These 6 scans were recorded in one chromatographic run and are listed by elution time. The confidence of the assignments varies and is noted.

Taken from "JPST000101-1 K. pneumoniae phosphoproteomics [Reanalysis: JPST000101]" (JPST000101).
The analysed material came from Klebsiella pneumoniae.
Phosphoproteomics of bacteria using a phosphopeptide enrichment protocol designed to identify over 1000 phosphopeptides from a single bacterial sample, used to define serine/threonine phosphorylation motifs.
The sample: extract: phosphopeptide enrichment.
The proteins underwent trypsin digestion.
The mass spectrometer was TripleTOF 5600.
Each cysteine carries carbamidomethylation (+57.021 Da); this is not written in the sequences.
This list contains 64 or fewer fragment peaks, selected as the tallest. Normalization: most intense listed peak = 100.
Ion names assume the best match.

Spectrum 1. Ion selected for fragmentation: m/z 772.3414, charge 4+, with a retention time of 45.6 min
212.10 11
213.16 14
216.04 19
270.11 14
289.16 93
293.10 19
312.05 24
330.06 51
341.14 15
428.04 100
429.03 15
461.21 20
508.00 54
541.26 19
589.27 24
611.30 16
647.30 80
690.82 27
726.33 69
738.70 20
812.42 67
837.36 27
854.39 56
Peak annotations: 213.16 is b2, 270.11 is int. PDG, 289.16 is y2, 341.14 is int. PDGA, 461.21 is y4, 541.26 is y10^2+, 589.27 is y5, 647.30 is y12^2+, 690.82 is y13^2+, 726.33 is y6, 837.36 is y7-NH3, 854.39 is y7
Peptide: VLSDS[+79.9663]HFVFYNNTTSPDGAVQHQGDNR via the M+1 peak
Posterior probability: 30%
Other possibilities: VLS[+79.9663]DSHFVFYNNTTSPDGAVQHQGDNR via the M+1 peak (30%); VLSDSHFVFY[+79.9663]NNTTSPDGAVQHQGDNR via the M+1 peak (10%)

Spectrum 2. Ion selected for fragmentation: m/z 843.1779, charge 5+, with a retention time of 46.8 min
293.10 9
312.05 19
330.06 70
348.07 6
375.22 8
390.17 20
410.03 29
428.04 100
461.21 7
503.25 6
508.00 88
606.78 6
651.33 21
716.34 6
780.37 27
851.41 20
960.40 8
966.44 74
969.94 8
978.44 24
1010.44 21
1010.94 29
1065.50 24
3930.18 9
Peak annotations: 375.22 is y3, 390.17 is b3, 461.21 is int. M[+15.9949]EIA, 503.25 is b4, 651.33 is y5, 780.37 is y6, 851.41 is y7, 966.44 is y8, 1065.50 is y9
Peptide: LM[+15.9949]EIAQQQHAQQQAGSADAQAS[+79.9663]NAKDDDVVDAEFEEVK via the M+1 peak
Posterior probability: 30%
Other possibilities: LM[+15.9949]EIAQQQHAQQQAGS[+79.9663]ADAQASNAKDDDVVDAEFEEVK via the M+1 peak (25%)

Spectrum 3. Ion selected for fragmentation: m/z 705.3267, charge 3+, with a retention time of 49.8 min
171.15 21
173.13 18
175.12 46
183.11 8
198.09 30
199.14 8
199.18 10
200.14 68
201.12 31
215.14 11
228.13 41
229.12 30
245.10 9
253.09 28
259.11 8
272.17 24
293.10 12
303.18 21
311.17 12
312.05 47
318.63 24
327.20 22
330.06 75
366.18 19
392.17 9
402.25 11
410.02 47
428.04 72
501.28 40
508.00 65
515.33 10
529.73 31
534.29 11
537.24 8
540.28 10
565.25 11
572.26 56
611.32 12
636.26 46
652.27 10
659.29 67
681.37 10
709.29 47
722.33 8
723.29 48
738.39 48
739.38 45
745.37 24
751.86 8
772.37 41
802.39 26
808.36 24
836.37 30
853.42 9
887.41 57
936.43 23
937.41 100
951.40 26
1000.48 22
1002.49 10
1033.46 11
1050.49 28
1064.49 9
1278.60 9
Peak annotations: 175.12 is y1, 253.09 is b2, 318.63 is y5^2+, 366.18 is b3, 392.17 is y3, 537.24 is b5, 572.26 is y5-CH4SO, 636.26 is y5, 652.27 is b6, 659.29 is y6-CH4SO, 709.29 is b7, 723.29 is y6, 772.37 is y7-CH4SO, 808.36 is b8, 836.37 is y7, 887.41 is y8-CH4SO, 937.41 is b9, 951.40 is y8, 1033.46 is b10-NH3, 1050.49 is b10, 1064.49 is y9, 1278.60 is b12
Peptide: DHLNGN[+0.9840]GVEIIDISPM[+15.9949]GCR
Posterior probability: 80%
Other possibilities: DHLN[+0.9840]GNGVEIIDISPM[+15.9949]GCR (15%)

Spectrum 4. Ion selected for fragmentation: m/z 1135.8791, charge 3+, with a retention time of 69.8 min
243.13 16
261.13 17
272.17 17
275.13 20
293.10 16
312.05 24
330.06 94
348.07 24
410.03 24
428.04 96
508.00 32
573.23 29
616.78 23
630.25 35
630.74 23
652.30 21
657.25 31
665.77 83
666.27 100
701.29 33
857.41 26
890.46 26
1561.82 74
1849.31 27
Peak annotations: 275.13 is b2, 573.23 is b9^2+, 616.78 is b11-H3PO4^2+, 630.25 is b10^2+, 652.30 is b12-H3PO4^2+, 657.25 is b11-NH3^2+, 665.77 is b11^2+, 666.27 is b11^2+ M+1, 701.29 is b12^2+, 1561.82 is y14
Peptide: HHQT[+79.9663]YVNNANAALESLPEFANLSAEELITK via the M+1 peak
Posterior probability: 55%

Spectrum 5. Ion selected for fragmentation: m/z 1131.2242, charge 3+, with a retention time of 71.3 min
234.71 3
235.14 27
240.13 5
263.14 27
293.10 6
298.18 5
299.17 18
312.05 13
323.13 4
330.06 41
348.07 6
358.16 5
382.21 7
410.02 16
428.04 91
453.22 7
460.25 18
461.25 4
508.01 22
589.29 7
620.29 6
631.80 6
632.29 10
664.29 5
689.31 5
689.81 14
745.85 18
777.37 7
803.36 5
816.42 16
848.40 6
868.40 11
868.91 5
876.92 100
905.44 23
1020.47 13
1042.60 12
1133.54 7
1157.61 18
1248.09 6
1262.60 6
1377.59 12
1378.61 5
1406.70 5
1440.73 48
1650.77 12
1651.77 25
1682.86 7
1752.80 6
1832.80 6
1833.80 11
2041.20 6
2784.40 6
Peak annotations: 299.17 is b3, 382.21 is b4-H2O, 460.25 is y4, 589.29 is y5, 816.42 is y7, 1042.60 is y9, 1157.61 is y10, 1440.73 is y13, 1682.86 is y15
Peptide: NALTTLALAQEES[+79.9663]LGDNKPADDLLNLEGLDR via the M+2 peak
Posterior probability: 45%
Other possibilities: NALTT[+79.9663]LALAQEESLGDNKPADDLLNLEGLDR via the M+2 peak (25%); NALT[+79.9663]TLALAQEESLGDNKPADDLLNLEGLDR via the M+2 peak (20%)

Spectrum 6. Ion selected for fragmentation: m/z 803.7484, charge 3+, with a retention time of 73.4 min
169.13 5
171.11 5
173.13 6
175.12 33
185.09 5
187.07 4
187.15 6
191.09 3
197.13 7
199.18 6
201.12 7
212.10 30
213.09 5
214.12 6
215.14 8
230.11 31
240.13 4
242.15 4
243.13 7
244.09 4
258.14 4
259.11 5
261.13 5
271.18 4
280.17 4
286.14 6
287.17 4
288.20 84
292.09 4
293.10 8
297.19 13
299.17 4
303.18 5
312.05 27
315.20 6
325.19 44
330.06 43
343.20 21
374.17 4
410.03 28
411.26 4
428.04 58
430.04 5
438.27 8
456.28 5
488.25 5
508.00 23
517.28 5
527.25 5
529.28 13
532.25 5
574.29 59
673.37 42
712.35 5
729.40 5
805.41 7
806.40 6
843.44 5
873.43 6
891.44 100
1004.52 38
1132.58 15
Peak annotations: 171.11 is int. IG, 173.13 is int. IS-CO, 175.12 is y1, 187.15 is int. TL-CO, 197.13 is int. TL-H2O, 201.12 is int. IS, 212.10 is b3-H2O, 215.14 is int. TL, 230.11 is b3, 240.13 is int. IGS-H2O, 242.15 is int. QI, 243.13 is int. IE, 258.14 is int. IGS, 271.18 is y2-NH3, 288.20 is y2, 315.20 is a4, 325.19 is b4-H2O, 343.20 is b4, 438.27 is b5-H2O, 456.28 is b5, 517.28 is y4, 574.29 is y5, 673.37 is y6, 873.43 is y8-H2O, 891.44 is y8, 1004.52 is y9, 1132.58 is y10
Peptide: GATLIGSGIETM[+15.9949]QQISMVGNDLR via the M+2 peak
Posterior probability: 90%
Modifications: oxidation on M12